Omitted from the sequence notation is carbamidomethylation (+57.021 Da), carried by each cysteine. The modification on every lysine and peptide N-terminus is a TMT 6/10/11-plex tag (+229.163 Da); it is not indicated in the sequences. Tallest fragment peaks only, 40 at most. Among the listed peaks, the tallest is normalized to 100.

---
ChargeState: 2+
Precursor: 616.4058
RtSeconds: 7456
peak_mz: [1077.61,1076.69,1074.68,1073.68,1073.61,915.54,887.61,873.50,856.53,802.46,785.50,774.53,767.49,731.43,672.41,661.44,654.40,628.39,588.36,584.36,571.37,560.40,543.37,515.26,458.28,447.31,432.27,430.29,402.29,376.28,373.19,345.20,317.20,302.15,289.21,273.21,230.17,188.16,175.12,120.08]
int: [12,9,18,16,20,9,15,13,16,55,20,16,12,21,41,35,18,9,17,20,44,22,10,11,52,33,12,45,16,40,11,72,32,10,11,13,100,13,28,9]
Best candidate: DLLTLAK, 0.99
Molecular formula: C51[13C]8H104N10[15N]2O15 | Theoretical neutral mass: 1230.7953 Da | Explained intensity: 64% | Backbone bonds with an ion: 6 of 6
Annotation: 230.17 intact tag, 317.20 a(1), 345.20 b(1), 376.28 y(1), 430.29 a(2), 447.31 y(2), 458.28 b(2), 543.37 a(3), 560.40 y(3), 571.37 b(3), 654.40 b(4)-H2O, 661.44 y(4), 672.41 b(4), 767.49 b(5)-H2O, 774.53 y(5), 785.50 b(5), 856.53 b(6), 887.61 y(6)

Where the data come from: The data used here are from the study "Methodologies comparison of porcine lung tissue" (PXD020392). The sample analysed here came from Sus scrofa domesticus. The sample: material: lung tissue; tmt mix: control and hydrogen sulfide inhalation lung samples; fraction: fraction 4. enzyme=trypsin. These are HCD spectra acquired on Orbitrap Fusion Lumos.